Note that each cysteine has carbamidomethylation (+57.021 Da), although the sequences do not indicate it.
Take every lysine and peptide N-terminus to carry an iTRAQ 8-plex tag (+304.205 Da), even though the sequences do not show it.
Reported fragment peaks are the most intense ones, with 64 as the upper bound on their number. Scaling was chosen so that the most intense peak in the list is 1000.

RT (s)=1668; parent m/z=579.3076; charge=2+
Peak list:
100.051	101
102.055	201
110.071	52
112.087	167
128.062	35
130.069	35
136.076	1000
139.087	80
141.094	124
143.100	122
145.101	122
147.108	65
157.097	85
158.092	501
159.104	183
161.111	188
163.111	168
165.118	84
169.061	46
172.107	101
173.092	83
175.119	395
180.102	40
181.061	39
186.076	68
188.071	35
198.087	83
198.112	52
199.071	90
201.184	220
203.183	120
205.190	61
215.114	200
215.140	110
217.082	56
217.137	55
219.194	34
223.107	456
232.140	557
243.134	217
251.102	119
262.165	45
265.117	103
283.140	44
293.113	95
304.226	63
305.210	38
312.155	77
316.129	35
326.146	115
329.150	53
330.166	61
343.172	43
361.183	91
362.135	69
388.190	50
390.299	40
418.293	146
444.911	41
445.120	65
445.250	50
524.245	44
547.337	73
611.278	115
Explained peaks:
- 175.119: y1 +R
- 232.140: y2 +G
- 361.183: y3 +E
- 524.245: y4 +Y
- 611.278: y5 +S
- 418.293: b1 +I
- 547.337: b2 +E
- 158.092: y1-NH3
- 215.114: y2-NH3
- 343.172: y3-H2O
- 390.299: a1
- 102.055: immonium E
- 112.087: immonium R-NH3
- 136.076: immonium Y
- 305.210: tag ion
Interpretation: IESYEGR (confidence 99%)
Chemical formula: C43[13C]7H80N13[15N]O17 | Precursor error: -2.1 ppm | Matched intensity: 45% | Bonds covered: 6 of 6 | Source protein: STARD3 N-terminal like (Stard3nl, Q5U205) | Protein positions: 37-43

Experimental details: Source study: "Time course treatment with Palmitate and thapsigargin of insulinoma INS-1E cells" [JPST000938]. The sample was taken from Rattus rattus. The digesting enzyme was trypsin. Mass spectrometer: LTQ Orbitrap Velos. Fragmentation method: HCD.